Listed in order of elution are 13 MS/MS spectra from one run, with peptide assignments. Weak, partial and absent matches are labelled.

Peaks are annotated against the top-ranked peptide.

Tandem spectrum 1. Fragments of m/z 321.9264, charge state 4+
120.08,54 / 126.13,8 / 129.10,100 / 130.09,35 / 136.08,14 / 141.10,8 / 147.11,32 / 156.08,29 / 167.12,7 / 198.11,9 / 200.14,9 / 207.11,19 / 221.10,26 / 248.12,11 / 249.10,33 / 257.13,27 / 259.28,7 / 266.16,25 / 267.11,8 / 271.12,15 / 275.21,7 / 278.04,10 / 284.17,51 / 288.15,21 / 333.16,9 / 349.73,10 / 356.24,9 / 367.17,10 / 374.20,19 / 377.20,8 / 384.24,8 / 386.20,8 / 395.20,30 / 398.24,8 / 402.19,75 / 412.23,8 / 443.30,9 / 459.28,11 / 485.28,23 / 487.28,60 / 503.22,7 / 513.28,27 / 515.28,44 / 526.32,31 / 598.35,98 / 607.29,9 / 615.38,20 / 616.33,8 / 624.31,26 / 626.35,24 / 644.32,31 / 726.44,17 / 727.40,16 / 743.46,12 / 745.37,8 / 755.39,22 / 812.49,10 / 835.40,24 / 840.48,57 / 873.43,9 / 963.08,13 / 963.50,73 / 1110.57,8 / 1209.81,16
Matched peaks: nothing assigned
Sequences that fit: unidentified

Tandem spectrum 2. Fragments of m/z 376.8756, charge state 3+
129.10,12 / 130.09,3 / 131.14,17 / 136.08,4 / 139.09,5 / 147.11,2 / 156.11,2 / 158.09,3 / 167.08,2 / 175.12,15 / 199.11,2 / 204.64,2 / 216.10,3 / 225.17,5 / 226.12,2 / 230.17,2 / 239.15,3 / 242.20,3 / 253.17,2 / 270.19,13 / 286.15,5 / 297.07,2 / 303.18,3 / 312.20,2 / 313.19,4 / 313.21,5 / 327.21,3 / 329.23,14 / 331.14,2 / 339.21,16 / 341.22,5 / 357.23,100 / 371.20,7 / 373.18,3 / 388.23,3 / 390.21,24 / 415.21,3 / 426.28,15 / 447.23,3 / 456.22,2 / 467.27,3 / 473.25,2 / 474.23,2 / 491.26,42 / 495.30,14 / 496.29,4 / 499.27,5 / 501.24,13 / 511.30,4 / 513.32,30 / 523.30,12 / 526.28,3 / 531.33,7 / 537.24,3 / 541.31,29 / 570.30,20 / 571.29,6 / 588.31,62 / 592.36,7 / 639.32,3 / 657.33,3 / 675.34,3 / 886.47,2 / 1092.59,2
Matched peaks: 175.12 [y1], 303.18 [y2], 390.21 [y3], 491.26 [y4], 588.31 [y5], 675.34 [y6], 270.19 [b2], 357.23 [b3], 541.31 [b5], 158.09 [y1-NH3], 286.15 [y2-NH3], 373.18 [y3-NH3], 473.25 [y4-H2O], 474.23 [y4-NH3], 570.30 [y5-H2O], 657.33 [y6-H2O], 253.17 [b2-NH3], 339.21 [b3-H2O], 523.30 [b5-H2O], 242.20 [a2], 329.23 [a3], 513.32 [a5], 371.20 [prec-NH3+++], 199.11 [int PT], 216.10 [int SQ]
Sequences that fit:
- RLSPSPTSQR (confident)

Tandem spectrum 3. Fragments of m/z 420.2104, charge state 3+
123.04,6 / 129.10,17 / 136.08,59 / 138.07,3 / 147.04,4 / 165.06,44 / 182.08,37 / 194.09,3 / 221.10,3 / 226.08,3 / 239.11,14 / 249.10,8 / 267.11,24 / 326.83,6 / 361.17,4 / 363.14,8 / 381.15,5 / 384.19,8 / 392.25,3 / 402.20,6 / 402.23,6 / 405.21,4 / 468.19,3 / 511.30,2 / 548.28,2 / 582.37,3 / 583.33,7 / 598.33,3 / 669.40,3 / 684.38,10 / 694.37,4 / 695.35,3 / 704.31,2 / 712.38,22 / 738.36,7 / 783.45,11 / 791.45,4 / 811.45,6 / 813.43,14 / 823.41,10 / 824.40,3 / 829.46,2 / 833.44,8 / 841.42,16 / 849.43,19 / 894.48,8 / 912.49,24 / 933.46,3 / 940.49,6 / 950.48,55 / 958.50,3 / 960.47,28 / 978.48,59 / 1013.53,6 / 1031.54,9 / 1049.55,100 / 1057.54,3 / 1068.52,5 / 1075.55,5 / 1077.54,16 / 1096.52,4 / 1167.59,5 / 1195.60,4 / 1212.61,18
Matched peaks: 182.08 [y1], 791.45 [y6], 267.11 [b2], 381.15 [b3], 468.19 [b4], 361.17 [b6++], 849.43 [b7], 978.48 [b8], 1077.54 [b9], 249.10 [b2-H2O], 363.14 [b3-H2O], 226.08 [b4-NH3++], 704.31 [b6-NH3], 960.47 [b8-H2O], 239.11 [a2], 950.48 [a8], 1049.55 [a9], 511.30 [int PRKE], 136.08 [imm. Y]
Sequences that fit:
- HENSPRKEVY (confident)

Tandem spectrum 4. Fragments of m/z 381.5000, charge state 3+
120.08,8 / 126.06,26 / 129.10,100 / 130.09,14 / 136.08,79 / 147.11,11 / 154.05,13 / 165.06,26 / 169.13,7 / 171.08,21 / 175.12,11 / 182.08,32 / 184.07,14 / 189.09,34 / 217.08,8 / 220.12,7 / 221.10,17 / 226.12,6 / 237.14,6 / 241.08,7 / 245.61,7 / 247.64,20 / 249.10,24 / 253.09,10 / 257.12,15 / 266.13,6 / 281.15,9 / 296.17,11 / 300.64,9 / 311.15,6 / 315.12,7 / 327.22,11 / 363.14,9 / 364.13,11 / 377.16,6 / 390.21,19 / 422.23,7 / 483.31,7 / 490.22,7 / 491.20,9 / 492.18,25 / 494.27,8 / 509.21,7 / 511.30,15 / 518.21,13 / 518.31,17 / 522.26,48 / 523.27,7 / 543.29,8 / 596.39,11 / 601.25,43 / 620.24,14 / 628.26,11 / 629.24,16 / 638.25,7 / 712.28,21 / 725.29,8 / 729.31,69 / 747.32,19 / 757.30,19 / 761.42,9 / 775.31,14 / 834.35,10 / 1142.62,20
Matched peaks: 182.08 [y1], 281.15 [y2], 217.08 [b2], 725.29 [b6], 189.09 [a2], 136.08 [imm. Y]
Sequences that fit:
- SEQHDQHVY (confident)
Another precursor seems to contribute: RVAPSLKSQR, 3+, precursor 381.23. Ions: 175.12 [y1], 327.22 [b3], 390.21 [y3], 511.30 [b5], 518.31 [y4]

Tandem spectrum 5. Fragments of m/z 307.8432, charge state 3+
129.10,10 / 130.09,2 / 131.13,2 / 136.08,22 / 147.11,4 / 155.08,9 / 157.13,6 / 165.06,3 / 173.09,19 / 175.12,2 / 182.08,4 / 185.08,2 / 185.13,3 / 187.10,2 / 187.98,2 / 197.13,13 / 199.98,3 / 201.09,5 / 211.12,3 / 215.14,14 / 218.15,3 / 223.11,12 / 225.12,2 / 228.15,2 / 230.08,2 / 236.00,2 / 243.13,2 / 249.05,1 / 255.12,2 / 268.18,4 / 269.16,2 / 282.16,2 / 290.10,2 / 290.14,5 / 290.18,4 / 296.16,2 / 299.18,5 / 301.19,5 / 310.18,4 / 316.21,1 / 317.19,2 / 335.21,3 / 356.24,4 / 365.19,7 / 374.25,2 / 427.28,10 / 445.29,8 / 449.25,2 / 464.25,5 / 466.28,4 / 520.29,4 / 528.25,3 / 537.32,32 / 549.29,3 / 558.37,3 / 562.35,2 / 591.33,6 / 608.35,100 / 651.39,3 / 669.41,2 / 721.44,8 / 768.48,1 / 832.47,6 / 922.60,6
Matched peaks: 182.08 [y1], 310.18 [y2], 466.28 [y3], 537.32 [y4], 269.16 [y4++], 608.35 [y5], 721.44 [y6], 201.09 [b2], 449.25 [y3-NH3], 520.29 [y4-NH3], 591.33 [y5-NH3], 832.47 [y7-H2O], 296.16 [b3-H2O], 173.09 [a2], 157.13 [int LA-CO], 185.13 [int LA], 215.14 [int EL-CO], 225.12 [int EL-H2O], 228.15 [int AR], 243.13 [int EL], 299.18 [int AAR], 356.24 [int ARK], 427.28 [int AARK], 136.08 [imm. Y]
Sequences that fit:
- AELAARKY (confident)

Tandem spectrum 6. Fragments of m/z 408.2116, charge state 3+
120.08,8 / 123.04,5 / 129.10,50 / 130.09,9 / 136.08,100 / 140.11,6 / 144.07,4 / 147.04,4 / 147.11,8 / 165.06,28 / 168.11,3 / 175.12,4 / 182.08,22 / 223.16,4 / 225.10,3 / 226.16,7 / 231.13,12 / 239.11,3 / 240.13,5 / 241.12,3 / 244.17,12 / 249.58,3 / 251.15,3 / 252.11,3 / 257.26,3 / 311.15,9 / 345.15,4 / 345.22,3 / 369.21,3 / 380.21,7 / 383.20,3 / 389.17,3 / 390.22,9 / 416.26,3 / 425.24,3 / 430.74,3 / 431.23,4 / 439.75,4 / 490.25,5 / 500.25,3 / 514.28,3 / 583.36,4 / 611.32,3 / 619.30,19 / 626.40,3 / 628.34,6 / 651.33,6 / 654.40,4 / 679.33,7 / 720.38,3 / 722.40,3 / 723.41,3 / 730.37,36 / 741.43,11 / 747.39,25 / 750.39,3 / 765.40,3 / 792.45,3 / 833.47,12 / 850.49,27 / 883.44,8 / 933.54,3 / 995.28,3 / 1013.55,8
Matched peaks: 182.08 [y1], 345.15 [y2], 500.25 [b4], 628.34 [b5], 765.40 [b6], 383.20 [b6++], 439.75 [b7++], 240.13 [b2-H2O], 241.12 [b2-NH3], 611.32 [b5-NH3], 747.39 [b6-H2O], 430.74 [b7-H2O++], 431.23 [b7-NH3++], 136.08 [imm. Y]
Sequences that fit:
- KENQKHIYY (confident)

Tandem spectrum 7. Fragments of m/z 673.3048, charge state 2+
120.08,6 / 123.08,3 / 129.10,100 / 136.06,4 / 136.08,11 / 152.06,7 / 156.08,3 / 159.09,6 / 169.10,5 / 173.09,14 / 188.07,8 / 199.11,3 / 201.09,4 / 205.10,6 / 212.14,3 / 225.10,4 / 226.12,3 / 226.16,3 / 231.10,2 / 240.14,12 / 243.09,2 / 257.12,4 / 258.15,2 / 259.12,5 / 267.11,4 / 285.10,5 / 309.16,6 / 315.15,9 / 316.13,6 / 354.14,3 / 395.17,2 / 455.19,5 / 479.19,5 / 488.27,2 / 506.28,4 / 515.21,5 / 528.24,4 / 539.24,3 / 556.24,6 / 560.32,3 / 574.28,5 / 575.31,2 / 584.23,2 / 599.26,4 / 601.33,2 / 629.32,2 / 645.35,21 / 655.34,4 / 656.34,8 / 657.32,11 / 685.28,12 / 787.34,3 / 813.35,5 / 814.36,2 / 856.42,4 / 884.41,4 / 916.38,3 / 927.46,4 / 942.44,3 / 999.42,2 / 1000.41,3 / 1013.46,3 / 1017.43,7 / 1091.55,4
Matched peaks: 205.10 [y1], 599.26 [y4], 787.34 [y6], 916.38 [y7], 1017.43 [y8], 201.09 [b2], 884.41 [b8], 1013.46 [b9], 315.15 [y2-H2O], 316.13 [y2-NH3], 999.42 [y8-H2O], 1000.41 [y8-NH3], 173.09 [a2], 856.42 [a8], 159.09 [imm. W]
Sequences that fit:
- AEKTETSHEQW (confident)

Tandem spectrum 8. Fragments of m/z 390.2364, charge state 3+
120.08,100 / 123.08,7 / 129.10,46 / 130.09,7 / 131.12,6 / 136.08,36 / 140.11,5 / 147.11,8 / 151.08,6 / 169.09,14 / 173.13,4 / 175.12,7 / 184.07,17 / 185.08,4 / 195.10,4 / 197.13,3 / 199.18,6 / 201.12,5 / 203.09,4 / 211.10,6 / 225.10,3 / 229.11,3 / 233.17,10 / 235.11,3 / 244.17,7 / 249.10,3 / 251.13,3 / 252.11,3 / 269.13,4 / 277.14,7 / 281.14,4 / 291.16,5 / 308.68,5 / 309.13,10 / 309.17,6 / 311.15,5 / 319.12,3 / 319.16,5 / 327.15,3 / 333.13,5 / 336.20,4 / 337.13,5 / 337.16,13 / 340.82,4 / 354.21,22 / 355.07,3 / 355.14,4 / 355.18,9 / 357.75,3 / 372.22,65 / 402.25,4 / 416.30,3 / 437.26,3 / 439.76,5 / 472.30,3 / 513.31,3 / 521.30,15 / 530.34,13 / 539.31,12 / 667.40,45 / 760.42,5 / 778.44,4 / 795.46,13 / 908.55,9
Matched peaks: 147.11 [y1], 416.30 [y3], 530.34 [y4], 667.40 [y5], 795.46 [y6], 908.55 [y7], 129.10 [y1-H2O], 130.09 [y1-NH3], 513.31 [y4-NH3], 778.44 [y6-NH3], 233.17 [a2], 521.30 [int HNIR], 120.08 [imm. F]
Sequences that fit:
- FLLQHNIRK (confident)

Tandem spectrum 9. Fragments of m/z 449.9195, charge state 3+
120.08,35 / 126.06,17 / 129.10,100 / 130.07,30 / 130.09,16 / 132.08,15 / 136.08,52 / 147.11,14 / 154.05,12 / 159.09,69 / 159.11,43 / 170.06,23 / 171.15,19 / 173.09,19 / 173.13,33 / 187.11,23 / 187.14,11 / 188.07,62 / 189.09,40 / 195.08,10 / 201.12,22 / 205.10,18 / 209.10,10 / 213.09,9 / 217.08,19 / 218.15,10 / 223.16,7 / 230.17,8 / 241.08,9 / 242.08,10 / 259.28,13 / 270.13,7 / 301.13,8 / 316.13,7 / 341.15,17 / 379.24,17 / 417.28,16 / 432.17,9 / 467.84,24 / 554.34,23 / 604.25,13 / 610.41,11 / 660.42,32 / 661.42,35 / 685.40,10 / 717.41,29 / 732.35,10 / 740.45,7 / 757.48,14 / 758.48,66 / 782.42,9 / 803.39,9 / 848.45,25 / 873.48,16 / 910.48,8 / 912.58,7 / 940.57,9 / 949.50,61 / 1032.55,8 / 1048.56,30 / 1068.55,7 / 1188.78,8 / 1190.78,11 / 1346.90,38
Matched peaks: 147.11 [y1], 218.15 [y2], 417.28 [y4], 554.34 [y5], 717.41 [y6], 848.45 [y7], 949.50 [y8], 1048.56 [y9], 201.12 [b2], 129.10 [y1-H2O], 130.09 [y1-NH3], 173.13 [a2], 432.17 [int MYH], 136.08 [imm. Y]
Sequences that fit:
- LSVVTMYHAKAK (confident)

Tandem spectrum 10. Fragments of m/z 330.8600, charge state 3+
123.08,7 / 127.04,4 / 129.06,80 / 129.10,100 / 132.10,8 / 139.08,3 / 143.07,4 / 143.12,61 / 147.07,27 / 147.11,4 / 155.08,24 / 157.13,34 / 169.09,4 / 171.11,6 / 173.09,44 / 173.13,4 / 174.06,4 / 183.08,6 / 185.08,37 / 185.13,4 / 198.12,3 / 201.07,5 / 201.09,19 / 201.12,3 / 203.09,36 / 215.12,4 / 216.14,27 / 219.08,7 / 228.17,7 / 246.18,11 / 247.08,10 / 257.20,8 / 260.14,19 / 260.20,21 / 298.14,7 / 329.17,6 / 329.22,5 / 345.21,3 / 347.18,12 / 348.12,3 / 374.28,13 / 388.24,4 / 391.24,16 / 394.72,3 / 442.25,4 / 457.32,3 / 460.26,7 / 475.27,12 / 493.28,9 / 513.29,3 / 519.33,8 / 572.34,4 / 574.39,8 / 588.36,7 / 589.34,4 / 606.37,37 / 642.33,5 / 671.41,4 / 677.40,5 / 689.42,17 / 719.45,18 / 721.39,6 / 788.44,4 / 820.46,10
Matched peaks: 132.10 [y1], 260.20 [y2], 391.24 [y3], 519.33 [y4], 606.37 [y5], 719.45 [y6], 201.09 [b2], 588.36 [y5-H2O], 589.34 [y5-NH3], 183.08 [b2-H2O], 173.09 [a2], 329.17 [int SKM-H2O], 329.22 [int LSK], 347.18 [int SKM], 388.24 [int KMK], 460.26 [int LSKM], 475.27 [int SKMK]
Sequences that fit:
- AEALSKMKL (confident)

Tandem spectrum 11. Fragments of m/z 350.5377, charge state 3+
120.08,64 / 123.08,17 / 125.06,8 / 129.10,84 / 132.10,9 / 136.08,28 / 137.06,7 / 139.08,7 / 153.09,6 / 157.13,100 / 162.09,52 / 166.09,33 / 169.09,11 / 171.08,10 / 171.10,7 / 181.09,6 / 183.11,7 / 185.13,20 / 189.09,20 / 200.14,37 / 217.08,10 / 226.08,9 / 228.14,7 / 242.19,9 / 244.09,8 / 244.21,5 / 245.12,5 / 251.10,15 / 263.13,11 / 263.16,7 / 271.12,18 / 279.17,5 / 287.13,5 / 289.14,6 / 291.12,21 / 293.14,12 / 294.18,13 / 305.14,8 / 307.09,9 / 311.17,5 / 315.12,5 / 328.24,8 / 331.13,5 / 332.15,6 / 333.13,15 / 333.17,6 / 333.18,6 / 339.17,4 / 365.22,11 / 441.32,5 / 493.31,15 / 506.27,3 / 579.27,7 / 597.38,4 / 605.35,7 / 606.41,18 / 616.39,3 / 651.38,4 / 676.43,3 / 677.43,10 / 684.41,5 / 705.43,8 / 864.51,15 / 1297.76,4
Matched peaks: 166.09 [y1], 294.18 [y2], 365.22 [y3], 183.11 [y3++], 493.31 [y4], 217.08 [b2], 331.13 [b3], 189.09 [a2], 328.24 [int KAK], 441.32 [int LKAK], 120.08 [imm. F]
Sequences that fit:
- SENILKAKF (confident)

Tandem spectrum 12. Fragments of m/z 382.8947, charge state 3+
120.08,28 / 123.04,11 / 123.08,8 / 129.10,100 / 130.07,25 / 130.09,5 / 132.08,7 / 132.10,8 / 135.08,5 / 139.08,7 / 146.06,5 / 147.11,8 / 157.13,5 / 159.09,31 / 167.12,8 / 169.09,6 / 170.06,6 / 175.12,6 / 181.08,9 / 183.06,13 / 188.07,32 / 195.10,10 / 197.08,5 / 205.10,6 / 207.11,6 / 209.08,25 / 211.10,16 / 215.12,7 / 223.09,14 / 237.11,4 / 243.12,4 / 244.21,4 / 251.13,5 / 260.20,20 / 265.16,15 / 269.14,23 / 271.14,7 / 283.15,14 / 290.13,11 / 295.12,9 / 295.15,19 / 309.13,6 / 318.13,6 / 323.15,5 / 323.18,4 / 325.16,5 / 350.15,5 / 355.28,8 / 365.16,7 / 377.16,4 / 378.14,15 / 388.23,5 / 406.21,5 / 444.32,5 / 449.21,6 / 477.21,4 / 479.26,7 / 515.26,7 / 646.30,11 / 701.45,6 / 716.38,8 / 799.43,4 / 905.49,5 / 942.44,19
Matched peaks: 132.10 [y1], 260.20 [y2], 444.32 [y4], 701.45 [y6], 243.12 [b2-NH3], 159.09 [imm. W]
Sequences that fit:
- KMWEKAIKL (probable)

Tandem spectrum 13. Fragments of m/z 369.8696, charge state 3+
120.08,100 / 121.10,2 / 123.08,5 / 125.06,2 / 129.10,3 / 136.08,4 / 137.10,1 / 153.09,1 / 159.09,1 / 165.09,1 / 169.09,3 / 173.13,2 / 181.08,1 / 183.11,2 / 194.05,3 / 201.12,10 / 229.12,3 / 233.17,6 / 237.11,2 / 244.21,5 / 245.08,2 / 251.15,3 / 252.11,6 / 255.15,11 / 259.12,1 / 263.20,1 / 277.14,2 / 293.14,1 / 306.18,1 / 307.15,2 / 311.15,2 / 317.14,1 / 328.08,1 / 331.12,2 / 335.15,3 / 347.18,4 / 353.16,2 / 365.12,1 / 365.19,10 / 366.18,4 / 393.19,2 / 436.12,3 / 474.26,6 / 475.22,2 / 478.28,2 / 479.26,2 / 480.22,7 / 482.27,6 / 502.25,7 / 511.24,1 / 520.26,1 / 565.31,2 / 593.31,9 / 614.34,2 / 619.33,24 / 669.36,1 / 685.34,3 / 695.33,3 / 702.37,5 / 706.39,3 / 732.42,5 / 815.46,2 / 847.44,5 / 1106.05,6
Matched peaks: 255.15 [y2], 482.27 [y4], 619.33 [y5], 732.42 [y6], 847.44 [y7], 233.17 [a2], 201.12 [int LD-CO], 229.12 [int LD], 251.15 [int IH], 252.11 [int HN], 365.19 [int IHN], 366.18 [int DIH], 478.28 [int IHNI], 479.26 [int LDIH], 480.22 [int DIHN], 502.25 [int HNIH], 120.08 [imm. F]
Sequences that fit:
- FLDIHNIHV (confident)

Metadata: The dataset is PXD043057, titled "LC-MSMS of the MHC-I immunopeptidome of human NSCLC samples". The sample was taken from Homo sapiens. Conditions of this sample: material: lung tumor tissue; clinical group: non-small cell lung carcinoma; extract: MHC class I immunoprecipitation (W6/32), eluted peptides. These are peptides measured without any protease digest. For these measurements the instrument was orbitrap.